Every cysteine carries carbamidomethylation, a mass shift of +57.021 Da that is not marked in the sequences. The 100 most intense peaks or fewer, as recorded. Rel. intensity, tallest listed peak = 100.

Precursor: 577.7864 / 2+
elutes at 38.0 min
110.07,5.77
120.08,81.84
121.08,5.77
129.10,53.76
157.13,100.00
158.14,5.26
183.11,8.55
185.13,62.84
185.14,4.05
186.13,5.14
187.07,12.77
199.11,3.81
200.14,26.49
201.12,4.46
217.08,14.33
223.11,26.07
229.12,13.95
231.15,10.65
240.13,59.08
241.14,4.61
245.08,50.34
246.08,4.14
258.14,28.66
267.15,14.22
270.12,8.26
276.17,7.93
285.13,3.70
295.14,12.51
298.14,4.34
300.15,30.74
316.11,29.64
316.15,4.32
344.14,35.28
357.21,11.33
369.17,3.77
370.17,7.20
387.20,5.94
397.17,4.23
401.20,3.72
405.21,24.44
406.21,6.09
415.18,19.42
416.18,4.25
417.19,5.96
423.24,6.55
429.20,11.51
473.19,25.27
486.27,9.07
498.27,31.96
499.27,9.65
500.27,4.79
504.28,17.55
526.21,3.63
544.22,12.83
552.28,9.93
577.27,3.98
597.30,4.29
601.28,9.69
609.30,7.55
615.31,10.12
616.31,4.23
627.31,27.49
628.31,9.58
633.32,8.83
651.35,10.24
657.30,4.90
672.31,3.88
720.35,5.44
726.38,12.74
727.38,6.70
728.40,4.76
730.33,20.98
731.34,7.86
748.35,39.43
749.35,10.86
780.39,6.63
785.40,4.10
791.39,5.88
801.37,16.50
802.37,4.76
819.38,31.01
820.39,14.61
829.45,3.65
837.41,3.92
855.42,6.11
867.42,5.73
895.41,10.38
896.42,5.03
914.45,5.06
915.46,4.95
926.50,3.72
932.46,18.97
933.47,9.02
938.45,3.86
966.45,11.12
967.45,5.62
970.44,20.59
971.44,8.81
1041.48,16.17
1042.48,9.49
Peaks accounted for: 223.11 (y2); 370.17 (y3); 498.27 (y4); 627.31 (y5); 726.38 (y6); 855.42 (y7); 970.44 (y8); 1041.48 (y9); 185.13 (b2); 300.15 (b3); 429.20 (b4); 657.30 (b6); 785.40 (b7); 932.46 (b8); 609.30 (y5-H2O); 837.41 (y7-H2O); 914.45 (b8-H2O); 157.13 (a2); 401.20 (a4); 316.11 (int(ADE)); 344.14 (int(DEV)); 357.21 (int(VEK)); 387.20 (int(EKF-H2O)); 405.21 (int(EKF)); 415.18 (int(ADEV)); 423.24 (int(KFF)); 473.19 (int(DEVE)); 504.28 (int(VEKF)); 552.28 (int(EKFF)); 120.08 (imm F); 121.08 (imm F isotope); 158.14 (a2 isotope); 186.13 (b2 isotope); 406.21 (int(EKF) isotope); 416.18 (int(ADEV) isotope); 499.27 (y4 isotope); 628.31 (y5 isotope); 727.38 (y6 isotope); 915.46 (b8-H2O isotope); 933.47 (b8 isotope); 971.44 (y8 isotope); 1042.48 (y9 isotope)
First choice: IADEVEKFFG
Probability correct: 0.99
Calculated mass: 1153.5655 Da | Error: -6.3 ppm | Share of listed intensity explained: 53% | Bond coverage: 8 of 9 | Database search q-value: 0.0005 | Termini: one end was not made by the enzyme | Order not shown by the fragments: F9-G10

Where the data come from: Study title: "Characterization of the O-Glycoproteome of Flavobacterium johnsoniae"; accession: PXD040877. This one is from Flavobacterium johnsoniae UW101. Sample details: strain: UW101; material: soluble fraction; extract: SDS-PAGE gel bands, trypsin digest. The protein sample was treated with trypsin for digestion. Analysis was carried out on Orbitrap Fusion Lumos.